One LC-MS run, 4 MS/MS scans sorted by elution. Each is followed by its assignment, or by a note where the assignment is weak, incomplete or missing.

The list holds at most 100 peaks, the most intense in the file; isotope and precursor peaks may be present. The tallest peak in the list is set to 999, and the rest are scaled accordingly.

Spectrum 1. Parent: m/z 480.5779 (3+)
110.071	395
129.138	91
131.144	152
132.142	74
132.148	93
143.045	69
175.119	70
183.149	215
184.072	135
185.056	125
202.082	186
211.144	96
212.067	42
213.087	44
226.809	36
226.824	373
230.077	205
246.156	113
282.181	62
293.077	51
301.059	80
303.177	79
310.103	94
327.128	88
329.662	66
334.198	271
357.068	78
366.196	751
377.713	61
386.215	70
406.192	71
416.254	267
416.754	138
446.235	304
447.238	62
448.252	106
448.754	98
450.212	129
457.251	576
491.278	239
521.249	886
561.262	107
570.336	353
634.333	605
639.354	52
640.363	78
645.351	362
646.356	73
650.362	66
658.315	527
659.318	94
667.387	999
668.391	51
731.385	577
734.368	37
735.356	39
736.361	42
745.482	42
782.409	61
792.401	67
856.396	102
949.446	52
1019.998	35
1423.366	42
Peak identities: 175.119: y1 | 246.156: y2 | 446.235: y4 | 561.262: y5 | 658.315: y6 | 329.662: y6++ | 949.446: y9 | 491.278: b2 | 645.351: b4 | 782.409: b5 | 110.071: immonium H | 129.138: tag reporter | 131.144: tag reporter | 132.142: tag reporter | 132.148: tag reporter | 447.238: y4 M+1 | 646.356: b4 M+1 | 659.318: y6 M+1
Hits: {"[TMTpro]-GEPGHPDAEAR": "99%"}

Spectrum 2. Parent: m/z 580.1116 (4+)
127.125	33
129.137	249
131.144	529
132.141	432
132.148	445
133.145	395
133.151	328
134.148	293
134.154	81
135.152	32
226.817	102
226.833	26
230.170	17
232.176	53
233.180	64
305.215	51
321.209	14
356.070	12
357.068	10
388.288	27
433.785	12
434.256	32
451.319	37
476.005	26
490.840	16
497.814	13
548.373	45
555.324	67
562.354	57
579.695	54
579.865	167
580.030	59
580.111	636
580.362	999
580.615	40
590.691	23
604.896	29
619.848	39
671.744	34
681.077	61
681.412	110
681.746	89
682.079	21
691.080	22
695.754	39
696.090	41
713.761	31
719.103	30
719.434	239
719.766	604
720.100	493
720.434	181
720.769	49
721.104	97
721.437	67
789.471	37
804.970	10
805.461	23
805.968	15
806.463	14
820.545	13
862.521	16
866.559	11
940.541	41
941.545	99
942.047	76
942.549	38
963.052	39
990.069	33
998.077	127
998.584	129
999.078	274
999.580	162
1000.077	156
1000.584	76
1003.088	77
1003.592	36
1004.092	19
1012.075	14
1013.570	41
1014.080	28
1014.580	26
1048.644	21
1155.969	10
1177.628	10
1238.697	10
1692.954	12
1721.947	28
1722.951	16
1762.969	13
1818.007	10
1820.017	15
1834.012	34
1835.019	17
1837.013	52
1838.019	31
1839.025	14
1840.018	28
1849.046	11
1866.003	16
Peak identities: 548.373: y2 | 490.840: y3++ | 604.896: y5++ | 434.256: b1 | 866.559: b2 | 433.785: b2++ | 497.814: b3++ | 555.324: b4++ | 1238.697: b5 | 619.848: b5++ | 590.691: b7+++ | 580.111: precursor++++ | 305.215: cleaved tag | 127.125: tag reporter | 129.137: tag reporter | 131.144: tag reporter | 132.141: tag reporter | 132.148: tag reporter | 133.145: tag reporter | 133.151: tag reporter | 134.148: tag reporter | 134.154: tag reporter | 135.152: tag reporter | 580.362: precursor++++ M+1 | 580.615: precursor++++ M+2
Hits: {"[TMTpro]-EK[TMTpro]QDEVK[TMTpro]K[TMTpro]P": "90%"}

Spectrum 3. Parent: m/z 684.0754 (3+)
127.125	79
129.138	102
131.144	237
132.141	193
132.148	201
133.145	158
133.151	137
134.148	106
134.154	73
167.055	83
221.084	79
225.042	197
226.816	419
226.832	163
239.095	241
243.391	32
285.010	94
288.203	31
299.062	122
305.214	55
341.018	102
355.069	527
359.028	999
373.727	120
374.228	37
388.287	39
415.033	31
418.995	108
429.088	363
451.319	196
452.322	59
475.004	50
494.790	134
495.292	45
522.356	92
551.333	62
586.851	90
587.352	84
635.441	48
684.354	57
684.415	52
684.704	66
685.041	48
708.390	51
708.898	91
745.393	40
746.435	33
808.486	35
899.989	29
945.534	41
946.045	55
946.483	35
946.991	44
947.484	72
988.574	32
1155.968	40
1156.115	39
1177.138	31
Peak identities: 451.319: y1 | 522.356: y2 | 635.441: y3 | 373.727: b4++ | 988.574: b6 | 494.790: b6++ | 551.333: b7++ | 586.851: b8++ | 708.390: b11++ | 305.214: cleaved tag | 127.125: tag reporter | 129.138: tag reporter | 131.144: tag reporter | 132.141: tag reporter | 132.148: tag reporter | 133.145: tag reporter | 133.151: tag reporter | 134.148: tag reporter | 134.154: tag reporter | 374.228: b4++ M+1 | 452.322: y1 M+1 | 495.292: b6++ M+1 | 587.352: b8++ M+1
Hits: {"[TMTpro]-RGLDIELAAGDLAK[TMTpro]": "99%"}

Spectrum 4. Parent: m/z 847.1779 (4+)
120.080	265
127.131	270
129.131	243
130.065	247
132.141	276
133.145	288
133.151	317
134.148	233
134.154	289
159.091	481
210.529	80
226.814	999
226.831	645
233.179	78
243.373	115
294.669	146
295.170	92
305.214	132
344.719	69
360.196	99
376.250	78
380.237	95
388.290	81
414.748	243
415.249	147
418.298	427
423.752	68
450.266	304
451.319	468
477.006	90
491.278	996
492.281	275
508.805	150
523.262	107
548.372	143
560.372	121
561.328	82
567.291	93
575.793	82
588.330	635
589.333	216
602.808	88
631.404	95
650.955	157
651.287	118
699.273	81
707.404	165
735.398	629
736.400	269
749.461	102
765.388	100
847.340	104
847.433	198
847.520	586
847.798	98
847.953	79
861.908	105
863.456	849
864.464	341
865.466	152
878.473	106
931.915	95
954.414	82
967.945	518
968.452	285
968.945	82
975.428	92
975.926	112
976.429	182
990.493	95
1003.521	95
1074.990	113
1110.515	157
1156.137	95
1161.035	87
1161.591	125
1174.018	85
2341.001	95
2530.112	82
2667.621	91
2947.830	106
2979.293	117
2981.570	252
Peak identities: 360.196: y3 | 523.262: y4 | 765.388: y6 | 878.473: y7 | 1161.591: y10 | 376.250: b1 | 560.372: b3 | 631.404: b4 | 990.493: y8-NH3 | 305.214: cleaved tag | 127.131: tag reporter | 129.131: tag reporter | 132.141: tag reporter | 133.145: tag reporter | 133.151: tag reporter | 134.148: tag reporter | 134.154: tag reporter
Hits: {"[TMTpro]-AIAAGASAVM[Oxidation]VGSMLAGTEESPGEIELYQGR": "60%", "[TMTpro]-AIAAGASAVMVGSM[Oxidation]LAGTEESPGEIELYQGR": "30%"}

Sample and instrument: Digestion: trypsin. MS/MS acquired on Orbitrap Fusion Lumos.